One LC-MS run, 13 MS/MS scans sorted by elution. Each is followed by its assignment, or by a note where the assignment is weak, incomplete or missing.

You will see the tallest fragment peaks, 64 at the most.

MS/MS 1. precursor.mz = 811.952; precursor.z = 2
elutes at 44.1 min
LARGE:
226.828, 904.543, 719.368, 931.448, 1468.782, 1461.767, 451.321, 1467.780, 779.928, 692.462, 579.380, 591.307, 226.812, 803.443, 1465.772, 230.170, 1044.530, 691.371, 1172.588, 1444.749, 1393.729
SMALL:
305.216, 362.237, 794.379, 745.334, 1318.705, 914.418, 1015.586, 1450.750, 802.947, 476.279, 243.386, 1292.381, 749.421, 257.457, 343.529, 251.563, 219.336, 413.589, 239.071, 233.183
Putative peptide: (tmtpro)-GNN(deam)QPDIQK(tmtpro)
Match confidence: 0.95
Next best: nothing close
Ions assigned:
  305.216 intact tag
  362.237 b1+
  451.321 y1+
  476.279 b2+
  579.380 y2+
  591.307 b3+
  691.371 a4+
  692.462 y3+
  719.368 b4+
  802.947 precursor-H2O++
  803.443 precursor-NH3++
  904.543 y5+
  914.418 b6-NH3+
  931.448 b6+
  1015.586 y6-NH3+
  1044.530 b7+
  1172.588 b8+

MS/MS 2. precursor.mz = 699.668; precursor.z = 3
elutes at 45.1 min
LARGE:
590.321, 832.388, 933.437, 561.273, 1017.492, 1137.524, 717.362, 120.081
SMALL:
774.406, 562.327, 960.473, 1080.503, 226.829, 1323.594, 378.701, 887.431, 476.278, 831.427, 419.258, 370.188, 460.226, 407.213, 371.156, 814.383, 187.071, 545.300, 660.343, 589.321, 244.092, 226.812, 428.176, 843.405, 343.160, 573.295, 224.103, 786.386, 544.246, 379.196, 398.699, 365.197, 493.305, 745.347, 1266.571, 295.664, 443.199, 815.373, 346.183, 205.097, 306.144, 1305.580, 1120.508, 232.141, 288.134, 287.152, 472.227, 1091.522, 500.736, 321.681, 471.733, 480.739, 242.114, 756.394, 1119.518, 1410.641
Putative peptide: (tmtpro)-NGNPSGEGFTS(fo)GVTNNGR
Match confidence: 0.90
Next best: nothing close
Ions assigned:
  120.081 immonium F
  187.071 GE internal
  205.097 GF internal
  224.103 PSG-H2O internal
  232.141 y2+
  242.114 PSG internal
  244.092 GEG internal
  288.134 GFT-H2O internal
  306.144 GFT internal
  346.183 y3+
  371.156 PSGE internal
  419.258 b1+
  428.176 PSGEG internal
  443.199 y4-NH3+
  460.226 y4+
  476.278 b2+
  544.246 y5-NH3+
  561.273 y5+
  562.327 a3+
  573.295 b3-NH3+
  590.321 b3+
  660.343 y6+
  717.362 y7+
  756.394 b5-H2O+
  774.406 b5+
  814.383 y8-H2O+
  831.427 b6+
  832.388 y8+
  933.437 y9+
  960.473 b7+
  1017.492 b8+
  1080.503 y10+
  1119.518 y11-H2O+
  1120.508 y11-NH3+
  1137.524 y11+
  1266.571 y12+
  1305.580 y13-H2O+
  1323.594 y13+

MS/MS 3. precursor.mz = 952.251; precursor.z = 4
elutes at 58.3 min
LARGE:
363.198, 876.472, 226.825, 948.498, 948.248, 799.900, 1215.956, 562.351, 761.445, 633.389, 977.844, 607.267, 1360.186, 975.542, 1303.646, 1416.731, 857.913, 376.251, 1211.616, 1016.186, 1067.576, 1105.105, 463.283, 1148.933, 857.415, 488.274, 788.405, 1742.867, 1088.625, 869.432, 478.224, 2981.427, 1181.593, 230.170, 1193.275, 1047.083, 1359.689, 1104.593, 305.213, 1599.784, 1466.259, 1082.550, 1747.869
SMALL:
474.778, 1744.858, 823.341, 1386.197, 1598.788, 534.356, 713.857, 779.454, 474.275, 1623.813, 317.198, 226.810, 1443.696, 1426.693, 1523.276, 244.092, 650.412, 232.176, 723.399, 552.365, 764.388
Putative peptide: (tmtpro)-ASVAQN(deam)VILNETK(tmtpro)DDATGNK(tmtpro)TDEDSTR
Match confidence: 0.99
Next best: nothing close
Ions assigned:
  244.092 QN(deam) internal
  305.213 intact tag
  363.198 y3+
  376.251 b1+
  463.283 b2+
  478.224 y4+
  534.356 a3+
  562.351 b3+
  607.267 y5+
  633.389 b4+
  713.857 y10++
  761.445 b5+
  764.388 y11++
  799.900 y12++
  823.341 y7+
  857.415 y13++
  857.913 y13++ isotope
  876.472 b6+
  975.542 b7+
  1047.083 b14++
  1088.625 b8+
  1104.593 b15++
  1181.593 y16++
  1359.689 y19++
  1360.186 y19++ isotope
  1523.276 y22++
  1598.788 y12+
  1599.784 y12+ isotope

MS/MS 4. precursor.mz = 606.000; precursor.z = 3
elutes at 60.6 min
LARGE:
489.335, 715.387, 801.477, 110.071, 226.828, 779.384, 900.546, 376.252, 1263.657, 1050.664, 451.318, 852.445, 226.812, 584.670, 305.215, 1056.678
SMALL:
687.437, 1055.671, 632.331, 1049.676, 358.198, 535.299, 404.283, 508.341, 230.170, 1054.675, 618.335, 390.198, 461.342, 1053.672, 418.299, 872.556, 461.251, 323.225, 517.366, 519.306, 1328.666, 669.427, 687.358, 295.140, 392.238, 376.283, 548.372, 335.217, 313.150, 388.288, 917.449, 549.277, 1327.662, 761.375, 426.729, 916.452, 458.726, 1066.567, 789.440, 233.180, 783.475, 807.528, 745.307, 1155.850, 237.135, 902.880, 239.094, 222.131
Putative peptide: (tmtpro)-AIPTNVHPM(ox)GW(kyn)LR
Match confidence: 0.85
Next best: nothing close
Ions assigned:
  110.071 immonium H
  295.140 PTN-H2O internal
  305.215 intact tag
  313.150 PTN internal
  358.198 y6-CH4SO++
  376.252 b1+
  390.198 y6++
  426.729 y7-CH4SO++
  458.726 y7++
  461.251 y3-NH3+
  461.342 a2+
  489.335 b2+
  519.306 b7++
  535.299 y4+
  549.277 PTNVH internal
  584.670 precursor-CH4SO+++
  618.335 y5-CH4SO+
  669.427 b4-H2O+
  687.437 b4+
  715.387 y6-CH4SO+
  779.384 y6+
  783.475 b5-H2O+
  801.477 b5+
  852.445 y7-CH4SO+
  872.556 a6+
  900.546 b6+
  916.452 y7+
  917.449 y7+ isotope
  1263.657 y11-CH4SO+
  1327.662 y11+
  1328.666 y11+ isotope

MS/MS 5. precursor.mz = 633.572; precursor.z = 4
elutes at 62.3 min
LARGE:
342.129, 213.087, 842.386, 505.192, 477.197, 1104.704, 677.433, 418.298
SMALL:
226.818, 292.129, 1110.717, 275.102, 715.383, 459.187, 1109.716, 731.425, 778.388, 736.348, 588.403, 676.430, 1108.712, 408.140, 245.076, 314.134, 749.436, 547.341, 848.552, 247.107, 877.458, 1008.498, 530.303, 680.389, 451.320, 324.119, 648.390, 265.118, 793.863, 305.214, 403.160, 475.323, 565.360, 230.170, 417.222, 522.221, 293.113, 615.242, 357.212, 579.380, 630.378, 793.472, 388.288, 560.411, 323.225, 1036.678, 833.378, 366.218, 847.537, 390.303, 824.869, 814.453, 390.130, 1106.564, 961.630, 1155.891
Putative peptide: (tmtpro)-LETTVPDEYQGSAVGQINQR + a sodium ion in place of a proton (+21.982 Da) (site open)
Match confidence: 0.90
Next best: nothing close
Ions assigned:
  305.214 intact tag
  390.303 a1+
  417.222 y3+
  418.298 b1+
  530.303 y4+
  547.341 b2+
  630.378 b3-H2O+
  648.390 b3+
  715.383 y6+
  731.425 b4-H2O+
  736.348 y13++
  749.436 b4+
  793.863 y14++
  814.453 y7+
  833.378 y15-H2O++
  842.386 y15++

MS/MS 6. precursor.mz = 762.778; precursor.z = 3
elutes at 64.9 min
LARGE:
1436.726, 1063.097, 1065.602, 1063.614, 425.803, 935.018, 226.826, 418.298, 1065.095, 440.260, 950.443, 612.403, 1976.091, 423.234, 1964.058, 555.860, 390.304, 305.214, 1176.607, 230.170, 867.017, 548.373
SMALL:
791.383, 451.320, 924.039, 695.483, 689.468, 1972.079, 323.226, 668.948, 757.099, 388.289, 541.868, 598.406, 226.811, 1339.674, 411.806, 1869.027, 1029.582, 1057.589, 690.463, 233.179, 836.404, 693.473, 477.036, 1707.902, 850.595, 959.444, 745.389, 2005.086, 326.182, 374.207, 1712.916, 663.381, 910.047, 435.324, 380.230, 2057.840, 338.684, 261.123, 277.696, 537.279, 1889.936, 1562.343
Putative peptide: (tmtpro)-IK(tmtpro)PYLLNN(-nh3)GQNPPAR
Match confidence: 0.35
Next best: (tmtpro)-IK(tmtpro)PYLLN(-nh3)NGQNPPAR (0.20); (tmtpro)-IK(tmtpro)PYLLNNGQ(-nh3)NPPAR (0.15)
These differ only in where the modification sits.
Ions assigned (best match):
  261.123 PY internal
  305.214 intact tag
  326.182 y3-NH3+
  374.207 PYL internal
  390.304 a1+
  418.298 b1+
  423.234 y4-NH3+
  425.803 b2++
  440.260 y4+
  537.279 y5-NH3+
  555.860 b4++
  612.403 b5++
  668.948 b6++
  757.099 precursor-NH3+++
  836.404 y8+
  850.595 b2+
  867.017 b10++
  924.039 b11++
  935.018 y14++
  950.443 y9+
  1176.607 y11+
  1339.674 y12+
  1436.726 y13+
  1869.027 y14+

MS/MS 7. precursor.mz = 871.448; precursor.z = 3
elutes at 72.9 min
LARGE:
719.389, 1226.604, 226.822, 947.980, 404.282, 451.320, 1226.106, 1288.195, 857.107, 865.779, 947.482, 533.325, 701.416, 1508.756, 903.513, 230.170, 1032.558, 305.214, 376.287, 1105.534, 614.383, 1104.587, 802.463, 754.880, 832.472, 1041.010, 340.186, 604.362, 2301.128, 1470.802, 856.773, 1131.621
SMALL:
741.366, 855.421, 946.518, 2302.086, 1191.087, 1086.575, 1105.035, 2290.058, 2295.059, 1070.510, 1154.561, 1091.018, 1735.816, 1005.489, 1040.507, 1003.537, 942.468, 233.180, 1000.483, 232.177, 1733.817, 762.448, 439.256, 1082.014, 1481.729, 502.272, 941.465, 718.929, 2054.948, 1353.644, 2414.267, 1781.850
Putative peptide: (tmtpro)-VEADLNGTPIEVETTSYK(tmtpro) with a calcium ion in place of two protons (+37.947 Da) (unlocalised)
Match confidence: 0.90
Next best: nothing close
Ions assigned:
  305.214 intact tag
  376.287 a1+
  404.282 b1+
  451.320 y1+
  533.325 b2+
  604.362 b3+
  614.383 y2+
  701.416 y3+
  719.389 b4+
  754.880 y10++
  802.463 y4+
  832.472 b5+
  865.779 precursor-NH3+++
  903.513 y5+
  946.518 b6+
  947.482 y14++
  947.980 y14++ isotope
  1003.537 b7+
  1032.558 y6+
  1040.507 y16++
  1041.010 y16++ isotope
  1086.575 b8-H2O+
  1104.587 b8+
  1105.035 y17++
  1105.534 y17++ isotope
  1131.621 y7+
  1508.756 y10+

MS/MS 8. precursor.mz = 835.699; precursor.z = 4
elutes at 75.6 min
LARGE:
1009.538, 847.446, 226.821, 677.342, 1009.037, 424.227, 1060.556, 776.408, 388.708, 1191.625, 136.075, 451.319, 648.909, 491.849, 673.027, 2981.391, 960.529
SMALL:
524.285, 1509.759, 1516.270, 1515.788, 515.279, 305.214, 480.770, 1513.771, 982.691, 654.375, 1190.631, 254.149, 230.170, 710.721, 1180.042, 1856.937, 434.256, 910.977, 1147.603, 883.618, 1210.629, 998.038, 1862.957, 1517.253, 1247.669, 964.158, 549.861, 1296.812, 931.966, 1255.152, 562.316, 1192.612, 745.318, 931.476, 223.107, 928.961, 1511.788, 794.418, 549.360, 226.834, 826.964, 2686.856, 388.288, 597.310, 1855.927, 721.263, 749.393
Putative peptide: (tmtpro)-EGADVAISYLPVEEEDAQDVK(tmtpro)K(tmtpro) + a sodium ion in place of a proton (+21.982 Da) (site open)
Match confidence: 0.90
Next best: nothing close
Ions assigned:
  136.075 immonium Y
  305.214 intact tag
  434.256 b1+
  451.319 y1+
  491.849 y3++
  549.360 y4++
  549.861 y4++ isotope
  562.316 b3+
  648.909 y6++
  673.027 y12+++
  677.342 b4+
  710.721 y13+++
  721.263 PVE(na)EED internal
  776.408 b5+
  847.446 b6+
  883.618 y2+
  910.977 y10++
  960.529 b7+
  982.691 y3+
  1009.037 y12++
  1009.538 y12++ isotope
  1190.631 y15++
  1192.612 b9-H2O+
  1210.629 b9+
  1296.812 y6+

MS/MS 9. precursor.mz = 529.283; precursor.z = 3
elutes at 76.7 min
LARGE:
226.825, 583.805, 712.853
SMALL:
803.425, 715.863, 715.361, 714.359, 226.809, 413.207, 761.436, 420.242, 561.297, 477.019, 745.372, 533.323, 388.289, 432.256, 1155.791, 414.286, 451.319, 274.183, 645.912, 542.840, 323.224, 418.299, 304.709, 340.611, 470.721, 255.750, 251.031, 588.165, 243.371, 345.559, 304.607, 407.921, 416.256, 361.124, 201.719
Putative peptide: (tmtpro)-DLLDLEEGVTR plus a sodium ion in place of a proton (+21.982 Da), site not determined
Match confidence: 0.90
Next best: nothing close
Ions assigned:
  413.207 y7++
  420.242 b1+
  432.256 y4+
  470.721 y8++
  533.323 b2+
  561.297 y5+
  583.805 y10++
  761.436 b4+

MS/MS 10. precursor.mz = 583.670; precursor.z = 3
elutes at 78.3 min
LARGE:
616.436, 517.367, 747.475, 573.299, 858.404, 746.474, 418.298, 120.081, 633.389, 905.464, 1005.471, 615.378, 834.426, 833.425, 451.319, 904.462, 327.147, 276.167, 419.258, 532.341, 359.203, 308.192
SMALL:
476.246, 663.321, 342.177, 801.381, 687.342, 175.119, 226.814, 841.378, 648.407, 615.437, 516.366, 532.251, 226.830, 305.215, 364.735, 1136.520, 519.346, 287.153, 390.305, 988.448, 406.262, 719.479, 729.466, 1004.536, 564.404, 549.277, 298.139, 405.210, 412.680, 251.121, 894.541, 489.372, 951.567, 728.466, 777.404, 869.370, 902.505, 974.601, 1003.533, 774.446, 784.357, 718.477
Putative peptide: (tmtpro)-NLTLVAGINW(kyn)PSR
Match confidence: 0.90
Next best: nothing close
Ions assigned:
  175.119 y1+
  305.215 intact tag
  342.177 y3-NH3+
  359.203 y3+
  419.258 b1+
  532.251 y4-NH3+
  532.341 b2+
  549.277 y4+
  615.378 b3-H2O+
  633.389 b3+
  663.321 y5+
  718.477 a4+
  728.466 b4-H2O+
  746.474 b4+
  833.425 y7+
  834.426 y7+ isotope
  904.462 y8+
  1003.533 y9+

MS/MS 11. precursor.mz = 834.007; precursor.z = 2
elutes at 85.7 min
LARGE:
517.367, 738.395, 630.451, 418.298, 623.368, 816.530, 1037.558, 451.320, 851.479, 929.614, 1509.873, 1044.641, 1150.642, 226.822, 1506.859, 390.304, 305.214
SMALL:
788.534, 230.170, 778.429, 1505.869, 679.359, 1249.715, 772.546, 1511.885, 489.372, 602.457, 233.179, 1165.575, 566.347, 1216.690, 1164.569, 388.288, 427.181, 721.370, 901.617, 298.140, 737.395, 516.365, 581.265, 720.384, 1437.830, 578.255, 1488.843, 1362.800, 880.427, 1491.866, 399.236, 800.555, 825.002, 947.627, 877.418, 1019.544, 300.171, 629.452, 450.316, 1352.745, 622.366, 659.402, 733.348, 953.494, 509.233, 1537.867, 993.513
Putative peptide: (tmtpro)-LVIWIN(deam)GDK(tmtpro)
Match confidence: 0.99
Next best: nothing close
Ions assigned:
  300.171 IW internal
  305.214 intact tag
  390.304 a1+
  399.236 VIW internal
  418.298 b1+
  451.320 y1+
  489.372 a2+
  517.367 b2+
  566.347 y2+
  602.457 a3+
  623.368 y3+
  630.451 b3+
  720.384 y4-H2O+
  721.370 y4-NH3+
  738.395 y4+
  788.534 a4+
  816.530 b4+
  825.002 precursor-H2O++
  851.479 y5+
  901.617 a5+
  929.614 b5+
  1019.544 y6-H2O+
  1037.558 y6+
  1044.641 b6+
  1150.642 y7+
  1216.690 b8+
  1249.715 y8+

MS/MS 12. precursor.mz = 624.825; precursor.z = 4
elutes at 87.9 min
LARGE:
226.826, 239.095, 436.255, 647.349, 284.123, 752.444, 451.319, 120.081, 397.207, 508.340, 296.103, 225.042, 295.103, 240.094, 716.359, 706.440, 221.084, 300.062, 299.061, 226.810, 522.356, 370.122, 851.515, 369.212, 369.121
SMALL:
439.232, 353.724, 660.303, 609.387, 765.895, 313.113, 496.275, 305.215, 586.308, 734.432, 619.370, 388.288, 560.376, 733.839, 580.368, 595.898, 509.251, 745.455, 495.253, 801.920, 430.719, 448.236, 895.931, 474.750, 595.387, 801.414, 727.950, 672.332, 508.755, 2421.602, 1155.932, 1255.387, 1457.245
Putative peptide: (tmtpro)-MPNFTAVTDFPLNPTGK(tmtpro) with a calcium ion in place of two protons (+37.947 Da); the site is not settled
Match confidence: 0.90
Next best: nothing close
Ions assigned:
  120.081 immonium F
  305.215 intact tag
  353.724 y4++
  436.255 b1+
  451.319 y1+
  508.340 y2+
  609.387 y3+
  647.349 b3+
  706.440 y4+
  716.359 y10++
  765.895 y11++
  801.414 y12++
  801.920 y12++ isotope

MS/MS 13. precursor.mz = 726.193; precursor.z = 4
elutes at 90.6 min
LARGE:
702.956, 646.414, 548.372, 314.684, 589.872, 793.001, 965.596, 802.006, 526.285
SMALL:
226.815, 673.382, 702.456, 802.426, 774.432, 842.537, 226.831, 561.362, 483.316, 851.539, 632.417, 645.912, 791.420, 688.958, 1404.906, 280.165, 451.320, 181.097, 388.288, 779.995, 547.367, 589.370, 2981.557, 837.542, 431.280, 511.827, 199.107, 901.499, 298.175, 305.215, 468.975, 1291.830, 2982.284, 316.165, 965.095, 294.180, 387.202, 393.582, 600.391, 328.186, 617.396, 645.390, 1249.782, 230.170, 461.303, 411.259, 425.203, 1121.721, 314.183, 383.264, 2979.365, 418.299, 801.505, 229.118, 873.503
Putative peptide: (tmtpro)-LK(tmtpro)DGVGLLPTVLDVVEN(-nh3)PK(tmtpro)
Match confidence: 0.75
Next best: nothing close
Ions assigned:
  181.097 PT-H2O internal
  199.107 PT internal
  229.118 LD internal
  280.165 PTV-H2O internal
  298.175 PTV internal
  305.215 intact tag
  314.684 y3-NH3++
  328.186 VLD internal
  383.264 VGLL internal
  411.259 LPTV internal
  418.299 b1+
  425.203 VVEN(-nh3) internal
  451.320 y1+
  483.316 b3++
  511.827 b4++
  526.285 PTVLD internal
  548.372 y2+
  561.362 b5++
  589.872 b6++
  645.390 y3+
  646.414 b7++
  702.956 b8++
  774.432 y4+
  793.001 b10-H2O++
  802.006 b10++
  842.537 b11-H2O++
  851.539 b11++
  873.503 y5+
  965.596 b13++
  1121.721 b5+
  1291.830 b7+
  1404.906 b8+

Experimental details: The protein sample was treated with trypsin for digestion. Measured on Orbitrap Fusion Lumos.